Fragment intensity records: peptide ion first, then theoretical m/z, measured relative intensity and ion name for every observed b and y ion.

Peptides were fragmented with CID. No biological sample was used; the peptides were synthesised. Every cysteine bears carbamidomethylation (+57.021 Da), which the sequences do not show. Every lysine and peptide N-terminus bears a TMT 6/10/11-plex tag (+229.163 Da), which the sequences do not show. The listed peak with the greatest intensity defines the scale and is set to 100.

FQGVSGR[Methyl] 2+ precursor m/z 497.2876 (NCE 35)
189.135 25 y1
246.156 6 y2
309.172 2 y6²⁺
333.188 10 y3
377.239 44 b1
432.257 9 y4
489.278 100 y5
505.297 19 b2
562.319 26 b3
617.337 42 y6
661.387 51 b4
748.419 44 b5
805.441 59 b6

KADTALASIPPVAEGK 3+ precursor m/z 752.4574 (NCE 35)
294.218 1 b1²⁺
329.736 2 b2²⁺
366.726 1 y5²⁺
376.276 23 y1
387.250 5 b3²⁺
415.253 5 y6²⁺
433.297 7 y2
437.774 3 b4²⁺
463.779 76 y7²⁺
473.292 7 b5²⁺
520.321 4 y8²⁺
529.834 7 b6²⁺
562.340 5 y3
565.353 17 b7²⁺
587.428 12 b1
599.356 2 y10²⁺
608.869 29 b8²⁺
633.377 14 y4
655.898 47 y11²⁺
658.465 18 b2
665.411 100 b9²⁺
691.416 4 y12²⁺
713.937 23 b10²⁺
732.445 13 y5
741.940 17 y13²⁺
773.492 6 b3
799.454 4 y14²⁺
811.998 5 b12²⁺
829.498 8 y6
834.972 3 y15²⁺
847.516 9 b13²⁺
874.540 3 b4
912.038 3 b14²⁺
926.551 81 y7
940.548 9 b15²⁺
945.577 2 b5
1039.635 12 y8
1058.661 4 b6
1126.667 6 y9
1129.698 5 b7
1197.704 1 y10
1216.730 2 b8
1329.814 30 b9
1482.873 1 y13

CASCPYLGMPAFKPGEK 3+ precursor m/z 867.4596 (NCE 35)
376.276 22 y1
390.201 7 b1
461.238 9 b2
505.318 5 y2
508.829 7 y5²⁺
548.270 9 b3
562.340 32 y3
617.882 8 y7²⁺
659.393 100 y4
666.408 61 y8²⁺
708.301 37 b4
731.928 9 y9²⁺
760.439 29 y10²⁺
805.353 4 b5
816.981 18 y11²⁺
898.513 3 y12²⁺
947.039 17 y13²⁺
968.417 15 b6
971.493 97 b13²⁺
1016.650 13 y5
1020.019 2 b14²⁺
1027.054 5 y14²⁺
1048.530 4 b15²⁺
1070.570 8 y15²⁺
1081.501 15 b7
1106.089 11 y16²⁺
1113.052 8 b16²⁺
1138.522 20 b8
1163.719 15 y6
1234.756 9 y7
1269.563 29 b9
1331.809 39 y8
1437.653 3 b11
1462.849 1 y9
1519.871 7 y10
1584.721 3 b12
1632.955 1 y11

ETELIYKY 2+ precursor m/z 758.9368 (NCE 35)
359.213 12 b1
460.260 7 b2
529.310 1 y6²⁺
539.339 17 y2
589.303 28 b3
668.400 100 b7²⁺
702.402 67 y3
815.486 51 y4
928.570 22 y5
978.535 13 b6
1057.613 8 y6
1158.661 16 y7

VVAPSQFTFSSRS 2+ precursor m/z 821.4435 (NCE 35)
329.239 40 b1
349.183 1 y3
428.307 47 b2
436.215 3 y4
499.344 52 b3
572.275 3 y10²⁺
583.283 4 y5
596.397 3 b4
657.328 8 y12²⁺
683.429 5 b5
684.331 6 y6
768.922 43 b12²⁺
811.488 9 b6
831.400 5 y7
958.556 10 b7
959.458 6 y8
1046.490 5 y9
1059.604 10 b8
1143.543 100 y10
1206.672 4 b9
1214.580 53 y11
1293.704 3 b10
1313.648 68 y12
1380.736 1 b11

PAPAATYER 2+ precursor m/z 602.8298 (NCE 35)
175.119 10 y1
304.162 3 y2
327.223 2 b1
398.260 63 b2
404.203 1 y7²⁺
467.225 4 y3
495.313 5 b3
566.350 20 b4
568.273 4 y4
637.387 23 b5
639.310 4 y5
710.347 7 y6
738.435 34 b6
807.400 100 y7
878.437 21 y8
901.498 22 b7
1030.541 77 b8

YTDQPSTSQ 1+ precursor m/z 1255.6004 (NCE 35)
393.234 5 b1
494.281 6 b2
519.241 6 y5
609.308 100 b3
647.299 3 y6
737.367 71 b4
834.419 5 b5
863.374 1 y8
921.452 12 b6
1022.499 22 b7
1109.531 31 b8

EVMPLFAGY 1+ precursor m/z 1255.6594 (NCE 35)
359.213 8 b1
457.208 3 y4
458.281 31 b2
589.322 92 b3
667.345 17 y6
686.374 13 b4
798.385 9 y7
799.459 57 b5
897.454 1 y8
946.527 97 b6
1017.564 100 b7
1074.586 39 b8

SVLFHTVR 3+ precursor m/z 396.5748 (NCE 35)
175.119 10 y1
256.651 55 y4²⁺
274.187 13 y2
317.202 3 b1
330.185 23 y5²⁺
375.235 100 y3
386.727 8 y6²⁺
407.245 18 b5²⁺
416.271 31 b2
436.261 3 y7²⁺
457.768 14 b6²⁺
507.303 6 b7²⁺
512.294 61 y4
529.355 87 b3
659.362 12 y5
676.423 72 b4

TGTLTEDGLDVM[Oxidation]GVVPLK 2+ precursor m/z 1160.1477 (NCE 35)
376.276 15 y1
489.360 8 y2
586.413 100 y3
602.371 8 b4
685.481 27 y4
703.419 4 b5
832.461 12 b6
841.571 12 y6
947.488 73 b7
988.606 8 y7
1004.510 4 b8
1087.675 19 y8
1117.594 12 b9
1202.702 4 y9
1232.621 42 b10
1331.689 15 b11
1372.807 35 y11
1478.725 8 b12
1487.834 8 y12
1616.877 4 y13
1634.814 19 b14
1717.924 4 y14
1733.883 54 b15
1944.020 8 b17

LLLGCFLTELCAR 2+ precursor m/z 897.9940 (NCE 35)
343.254 52 b1
375.184 2 y6²⁺
406.187 2 y3
456.338 50 b2
505.260 14 y8²⁺
519.271 33 y4
569.422 48 b3
585.276 6 y9²⁺
613.786 5 y10²⁺
626.444 27 b4
648.313 10 y5
670.328 12 y11²⁺
726.871 6 y12²⁺
749.361 23 y6
786.474 23 b5
862.445 41 y7
933.543 16 b6
1009.514 21 y8
1046.627 22 b7
1147.675 10 b8
1169.544 17 y9
1226.566 100 y10
1276.717 28 b9
1339.650 64 y11
1389.801 10 b10
1452.734 64 y12
1549.832 6 b11
1620.869 7 b12

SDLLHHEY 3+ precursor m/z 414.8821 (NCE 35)
182.081 25 y1
293.124 63 y4²⁺
311.124 6 y2
317.202 1 b1
349.666 19 y5²⁺
398.232 15 b5²⁺
406.208 84 y6²⁺
432.229 78 b2
448.183 12 y3
463.722 4 y7²⁺
466.761 52 b6²⁺
531.282 100 b7²⁺
545.313 73 b3
585.242 53 y4
658.397 20 b4
698.326 7 y5
795.456 27 b5